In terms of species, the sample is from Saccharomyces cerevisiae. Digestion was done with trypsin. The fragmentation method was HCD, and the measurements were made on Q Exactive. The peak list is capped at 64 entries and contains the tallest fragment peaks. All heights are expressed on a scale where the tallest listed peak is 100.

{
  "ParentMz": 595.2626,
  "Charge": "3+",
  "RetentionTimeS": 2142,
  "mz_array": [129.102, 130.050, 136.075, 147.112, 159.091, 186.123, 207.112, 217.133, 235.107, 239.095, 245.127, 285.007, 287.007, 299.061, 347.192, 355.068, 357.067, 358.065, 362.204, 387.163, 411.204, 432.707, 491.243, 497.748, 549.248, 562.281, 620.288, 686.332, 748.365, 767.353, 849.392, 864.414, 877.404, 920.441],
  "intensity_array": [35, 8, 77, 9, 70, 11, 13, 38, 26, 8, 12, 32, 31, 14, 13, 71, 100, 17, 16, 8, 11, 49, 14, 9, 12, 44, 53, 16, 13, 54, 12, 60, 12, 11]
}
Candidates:
1. YAINDNSEEWAESQK [99%]
Calculated monoisotopic mass: 1782.7697 Da
Backbone bonds with an ion: 7 of 14
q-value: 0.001
From protein: RNA cytidine acetyltransferase (KRE33, P53914)
Residues: 995-1009
Taxon: Saccharomyces cerevisiae
Precursor neutral mass: 1782.766 Da
Residues the ladder does not order: Y1-A2, I3-E8, S13-Q14
Annotated peaks:
ion	m/z
y(1)-H2O	129.102
Y immonium	136.075
y(1)	147.112
W immonium	159.091
a(2)	207.112
b(2)	235.107
y(3)	362.204
internal-EWA	387.163
y(4)	491.243
y(5)	562.281
y(6)	748.365
y(7)	877.404